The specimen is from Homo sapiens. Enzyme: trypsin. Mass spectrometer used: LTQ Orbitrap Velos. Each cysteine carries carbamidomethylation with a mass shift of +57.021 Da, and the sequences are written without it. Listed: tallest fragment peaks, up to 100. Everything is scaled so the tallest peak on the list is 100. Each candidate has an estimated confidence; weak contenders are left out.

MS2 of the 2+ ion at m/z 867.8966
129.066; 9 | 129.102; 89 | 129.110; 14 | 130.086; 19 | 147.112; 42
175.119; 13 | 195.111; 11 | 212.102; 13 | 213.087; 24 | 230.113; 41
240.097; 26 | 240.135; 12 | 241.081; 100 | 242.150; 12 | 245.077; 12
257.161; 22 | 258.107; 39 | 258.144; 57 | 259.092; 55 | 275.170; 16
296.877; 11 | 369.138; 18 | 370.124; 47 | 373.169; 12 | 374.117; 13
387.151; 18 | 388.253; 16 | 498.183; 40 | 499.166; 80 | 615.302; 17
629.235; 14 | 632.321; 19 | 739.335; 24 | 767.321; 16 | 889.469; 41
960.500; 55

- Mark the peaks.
  147.112 [y1 +K], 275.170 [y2 +Q], 388.253 [y3 +L], 632.321 [y5 +DE], 889.469 [y7 +KE], 960.500 [y8 +A], 739.335 [y12²⁺], 258.107 [b2 +QE], 387.151 [b3 +E], 129.102 [y1-H2O], 130.086 [y1-NH3], 257.161 [y2-H2O], 258.144 [y2-NH3], 615.302 [y5-NH3], 240.097 [b2-H2O], 241.081 [b2-NH3], 369.138 [b3-H2O], 370.124 [b3-NH3], 498.183 [b4-H2O], 499.166 [b4-NH3], 230.113 [a2], 242.150 [internal LQ], 245.077 [internal ED], 259.092 [internal EE], 373.169 [internal KED], 374.117 [internal EDE]

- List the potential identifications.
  {"QEEEMQAKEDELQK": "99%"}

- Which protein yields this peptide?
  Myosin-11 (MYH11, P35749), residues 850 to 863.